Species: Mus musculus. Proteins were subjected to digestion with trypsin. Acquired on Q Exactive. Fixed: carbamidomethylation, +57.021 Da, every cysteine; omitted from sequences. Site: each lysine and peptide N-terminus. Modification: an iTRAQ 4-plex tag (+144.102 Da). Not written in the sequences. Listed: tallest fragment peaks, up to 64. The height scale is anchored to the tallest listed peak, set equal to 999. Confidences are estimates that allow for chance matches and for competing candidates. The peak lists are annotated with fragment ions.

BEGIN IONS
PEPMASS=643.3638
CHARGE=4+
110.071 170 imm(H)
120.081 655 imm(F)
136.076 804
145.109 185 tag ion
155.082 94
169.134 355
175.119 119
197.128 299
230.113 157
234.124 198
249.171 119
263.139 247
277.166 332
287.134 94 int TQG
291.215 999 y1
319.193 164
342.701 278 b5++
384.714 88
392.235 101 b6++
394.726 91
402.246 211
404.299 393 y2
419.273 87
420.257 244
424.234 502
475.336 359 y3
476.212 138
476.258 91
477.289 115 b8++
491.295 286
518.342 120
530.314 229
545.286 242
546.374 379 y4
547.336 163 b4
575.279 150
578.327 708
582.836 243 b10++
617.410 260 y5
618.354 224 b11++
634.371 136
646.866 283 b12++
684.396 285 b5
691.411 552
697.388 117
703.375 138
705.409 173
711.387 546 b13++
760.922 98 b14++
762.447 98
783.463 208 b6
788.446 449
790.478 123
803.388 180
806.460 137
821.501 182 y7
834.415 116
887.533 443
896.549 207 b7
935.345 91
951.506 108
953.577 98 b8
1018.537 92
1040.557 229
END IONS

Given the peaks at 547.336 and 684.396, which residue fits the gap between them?
The spacing of 137.060 matches histidine (H), whose residue mass is 137.059.

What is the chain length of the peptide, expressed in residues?
23 residues in total.

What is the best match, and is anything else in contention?
#1 VVGFHVLGPNAGEVTQGFAAALK: 99%

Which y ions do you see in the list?
y1, y2, y3, y4, y5 and y7.

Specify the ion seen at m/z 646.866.
m/z 646.866 = b12++; the first 12 residues (VVGFHVLGPNAG), charge 2+.

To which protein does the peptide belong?
Thioredoxin reductase 1, cytoplasmic (Txnrd1, Q9JMH6), residues 549 to 571.

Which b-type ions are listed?
b4, b5, b6, b7, b8, b10, b11, b12, b13 and b14.